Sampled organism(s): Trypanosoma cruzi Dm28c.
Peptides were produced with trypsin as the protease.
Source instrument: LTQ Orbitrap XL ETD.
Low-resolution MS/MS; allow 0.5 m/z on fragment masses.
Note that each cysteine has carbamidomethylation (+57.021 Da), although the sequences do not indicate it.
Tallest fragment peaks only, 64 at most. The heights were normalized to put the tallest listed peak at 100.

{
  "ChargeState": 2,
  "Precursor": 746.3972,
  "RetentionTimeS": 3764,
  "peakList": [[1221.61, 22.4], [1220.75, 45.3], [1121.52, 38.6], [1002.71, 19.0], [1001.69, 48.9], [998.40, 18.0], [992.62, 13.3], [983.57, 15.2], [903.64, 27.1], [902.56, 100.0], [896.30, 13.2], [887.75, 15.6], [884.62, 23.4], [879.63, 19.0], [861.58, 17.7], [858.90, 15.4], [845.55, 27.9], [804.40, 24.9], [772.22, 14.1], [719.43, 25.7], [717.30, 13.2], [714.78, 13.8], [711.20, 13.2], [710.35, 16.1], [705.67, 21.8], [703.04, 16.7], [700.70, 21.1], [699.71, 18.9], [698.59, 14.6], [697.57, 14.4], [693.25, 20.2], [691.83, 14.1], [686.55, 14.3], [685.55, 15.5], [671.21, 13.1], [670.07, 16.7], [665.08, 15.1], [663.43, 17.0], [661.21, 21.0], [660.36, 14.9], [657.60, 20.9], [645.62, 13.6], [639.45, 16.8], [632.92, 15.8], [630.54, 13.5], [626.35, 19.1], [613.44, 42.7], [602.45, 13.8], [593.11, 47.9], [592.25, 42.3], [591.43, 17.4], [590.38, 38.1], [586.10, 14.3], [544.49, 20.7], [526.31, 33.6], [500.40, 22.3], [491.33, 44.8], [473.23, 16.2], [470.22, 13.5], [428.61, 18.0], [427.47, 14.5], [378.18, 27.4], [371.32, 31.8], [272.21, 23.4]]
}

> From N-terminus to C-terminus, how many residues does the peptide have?
13 amino acid residues.

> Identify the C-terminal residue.
Arginine, R.

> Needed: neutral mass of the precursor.
1490.780 Da, where the mass equals 2 times (m/z − 1.00728).

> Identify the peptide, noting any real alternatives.
VDYIVGTMIEVPR
P(correct): 99%
Other possibilities: none

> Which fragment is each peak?
y8 = 902.56, y9 = 1001.69, b11 = 1220.75, b4 = 491.33, y5 = 613.44, b10 = 1121.52, b5 = 590.38, y3 = 371.32, y7 = 845.55, b3 = 378.18, y8 M+1 = 903.64, y2 = 272.21, b11 M+1 = 1221.61, y4 = 500.40, b8 = 879.63, y9 M+1 = 1002.71, b8-18 = 861.58, b5 M+1 = 591.43, y11(2+) = 639.45, b4-18 = 473.23, y9-18 = 983.57, b9 = 992.62

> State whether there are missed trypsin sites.
No missed sites.